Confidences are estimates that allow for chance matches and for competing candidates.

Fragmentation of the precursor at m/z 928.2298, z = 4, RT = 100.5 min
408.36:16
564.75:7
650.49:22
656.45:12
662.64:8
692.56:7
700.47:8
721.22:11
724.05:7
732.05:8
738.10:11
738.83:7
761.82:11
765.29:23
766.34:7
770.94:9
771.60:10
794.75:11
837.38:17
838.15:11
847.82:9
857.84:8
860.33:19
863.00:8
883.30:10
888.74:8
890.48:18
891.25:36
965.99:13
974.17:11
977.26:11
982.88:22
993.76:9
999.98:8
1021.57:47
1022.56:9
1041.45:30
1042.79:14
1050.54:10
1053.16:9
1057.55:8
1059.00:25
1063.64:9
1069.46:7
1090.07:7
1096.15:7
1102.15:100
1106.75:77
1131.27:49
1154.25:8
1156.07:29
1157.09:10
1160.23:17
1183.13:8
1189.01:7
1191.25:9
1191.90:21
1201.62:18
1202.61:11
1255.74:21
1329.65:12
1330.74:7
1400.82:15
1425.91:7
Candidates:
* (+42.01)-SALNKIVKRSSSQPTETDLLVAQC(+57.02)LYDLESSSK - 0.90
Modified residues: acetylation on the N-terminus and carbamidomethylation on C24
Precursor mass error: +0.6 ppm
Bond coverage: 9 of 32
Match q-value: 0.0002
Protein's organism: Schizosaccharomyces pombe
Measured neutral mass: 3708.890 Da
Fragment assignments:
408.36:16 [y4]
564.75:7 [unknown]
650.49:22 [y6]
656.45:12 [unknown]
662.64:8 [b18+++]
692.56:7 [unknown]
700.47:8 [unknown]
721.22:11 [unknown]
724.05:7 [unknown]
732.05:8 [unknown]
738.10:11 [b20+++]
738.83:7 [unknown]
761.82:11 [unknown]
765.29:23 [y7]
766.34:7 [y7 isotope]
770.94:9 [b21+++]
771.60:10 [unknown]
794.75:11 [b22+++]
837.38:17 [b23+++]
838.15:11 [unknown]
847.82:9 [unknown]
857.84:8 [unknown]
860.33:19 [unknown]
863.00:8 [unknown]
883.30:10 [unknown]
888.74:8 [unknown]
890.48:18 [unknown]
891.25:36 [unknown]
965.99:13 [unknown]
974.17:11 [unknown]
977.26:11 [unknown]
982.88:22 [b26+++]
993.76:9 [unknown]
999.98:8 [unknown]
1021.57:47 [unknown]
1022.56:9 [unknown]
1041.45:30 [y9]
1042.79:14 [unknown]
1050.54:10 [unknown]
1053.16:9 [unknown]
1057.55:8 [unknown]
1059.00:25 [unknown]
1063.64:9 [unknown]
1069.46:7 [unknown]
1090.07:7 [unknown]
1096.15:7 [unknown]
1102.15:100 [unknown]
1106.75:77 [unknown]
1131.27:49 [unknown]
1154.25:8 [unknown]
1156.07:29 [b21++]
1157.09:10 [unknown]
1160.23:17 [unknown]
1183.13:8 [unknown]
1189.01:7 [unknown]
1191.25:9 [b22++]
1191.90:21 [unknown]
1201.62:18 [y10]
1202.61:11 [y10 isotope]
1255.74:21 [unknown]
1329.65:12 [y11]
1330.74:7 [y11 isotope]
1400.82:15 [y12]
1425.91:7 [unknown]

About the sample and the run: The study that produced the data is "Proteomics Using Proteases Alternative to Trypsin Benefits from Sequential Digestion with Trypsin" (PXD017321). Taxon: Schizosaccharomyces pombe OY26. Experimental condition: strain: oy26; material: whole cell lysate; extract: in-gel digest with AspN. The protease here was Asp-N. Instrument: LTQ Orbitrap Elite (fragmentation by CID). MS2 resolution: low (0.5 m/z tolerance).